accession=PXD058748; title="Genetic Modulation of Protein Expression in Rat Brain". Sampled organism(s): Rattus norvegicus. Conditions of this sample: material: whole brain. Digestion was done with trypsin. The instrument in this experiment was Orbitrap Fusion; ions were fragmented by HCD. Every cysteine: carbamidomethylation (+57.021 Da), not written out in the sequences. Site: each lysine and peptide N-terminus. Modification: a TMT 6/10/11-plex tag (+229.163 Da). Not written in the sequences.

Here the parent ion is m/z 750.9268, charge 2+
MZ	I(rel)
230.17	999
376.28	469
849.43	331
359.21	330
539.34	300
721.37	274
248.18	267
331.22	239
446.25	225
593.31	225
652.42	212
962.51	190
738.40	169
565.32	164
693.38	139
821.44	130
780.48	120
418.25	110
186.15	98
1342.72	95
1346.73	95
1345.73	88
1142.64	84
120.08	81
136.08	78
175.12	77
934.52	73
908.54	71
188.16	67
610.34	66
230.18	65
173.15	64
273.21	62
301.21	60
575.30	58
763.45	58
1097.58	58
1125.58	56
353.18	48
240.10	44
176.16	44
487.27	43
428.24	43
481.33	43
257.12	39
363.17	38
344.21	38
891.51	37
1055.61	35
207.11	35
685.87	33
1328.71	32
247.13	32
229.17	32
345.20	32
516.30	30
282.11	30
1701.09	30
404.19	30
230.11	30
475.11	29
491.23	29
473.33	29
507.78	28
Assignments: 120.08 Imm-F | 136.08 Imm-Y | 230.17 whole tag | 257.12 internal QQ | 331.22 a1 | 359.21 b1 | 363.17 internal SFQ | 376.28 y1 | 404.19 internal FQQ | 418.25 a2 | 428.24 b2-H2O | 446.25 b2 | 491.23 internal SFQQ | 539.34 y2 | 565.32 a3 | 575.30 b3-H2O | 593.31 b3 | 652.42 y3 | 693.38 a4 | 721.37 b4 | 763.45 y4-NH3 | 780.48 y4 | 821.44 a5 | 849.43 b5 | 891.51 y5-NH3 | 908.54 y5 | 934.52 a6 | 962.51 b6 | 1055.61 y6 | 1097.58 a7 | 1125.58 b7 | 1142.64 y7
Candidate: ESFQQLYK
Confidence: confident
Other possibilities: none found
Monoisotopic mass: 1499.8390 Da | Precursor mass error: +0.0 ppm | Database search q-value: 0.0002 | Observed mass: 1499.839 Da | Order not fixed by the main ion series: none